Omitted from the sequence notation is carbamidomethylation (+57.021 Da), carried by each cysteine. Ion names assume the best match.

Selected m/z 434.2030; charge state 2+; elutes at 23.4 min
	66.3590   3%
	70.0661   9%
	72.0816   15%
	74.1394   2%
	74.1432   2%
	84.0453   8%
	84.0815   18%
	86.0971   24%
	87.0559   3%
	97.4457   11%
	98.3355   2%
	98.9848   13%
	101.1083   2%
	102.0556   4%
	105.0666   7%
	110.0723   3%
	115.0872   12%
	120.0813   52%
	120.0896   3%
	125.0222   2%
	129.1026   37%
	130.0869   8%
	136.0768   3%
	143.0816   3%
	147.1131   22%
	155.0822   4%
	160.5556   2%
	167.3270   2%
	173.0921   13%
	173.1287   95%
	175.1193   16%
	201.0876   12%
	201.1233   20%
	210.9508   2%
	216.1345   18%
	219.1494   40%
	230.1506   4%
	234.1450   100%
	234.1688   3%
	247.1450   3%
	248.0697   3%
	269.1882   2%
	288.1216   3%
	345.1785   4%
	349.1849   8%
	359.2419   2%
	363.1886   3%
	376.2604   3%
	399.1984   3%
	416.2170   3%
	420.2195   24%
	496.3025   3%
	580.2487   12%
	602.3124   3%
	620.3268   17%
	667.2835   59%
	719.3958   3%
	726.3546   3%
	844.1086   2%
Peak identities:
- y1 +R, 175.1193
- y3 +SS, 349.1849
- y4 +A, 420.2195
- y5 +C, 580.2487
- y6 +S, 667.2835
- b2 +SL, 201.1233
- a2, 173.1287
- L/I immonium, 86.0971
First choice: SLSCASSR
Conf.: 99%
Runners-up: n/a
Mods: only the fixed ones
Formula: C32H58N12O14S
Intensity explained: 34%
Backbone bonds with an ion: 5 of 7
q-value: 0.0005
Source protein: Dystrobrevin alpha (Dtna, Q9D2N4)
Order not shown by the fragments: S1-L2

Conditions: The sample is from Mus musculus. Experimental condition: material: whole brain lysate immunoprecipitate; treatment: control IgG IP; extract: gel plug in-gel tryptic digest. The enzyme used for digestion was trypsin. Note that the data were acquired on Q Exactive Plus with HCD fragmentation.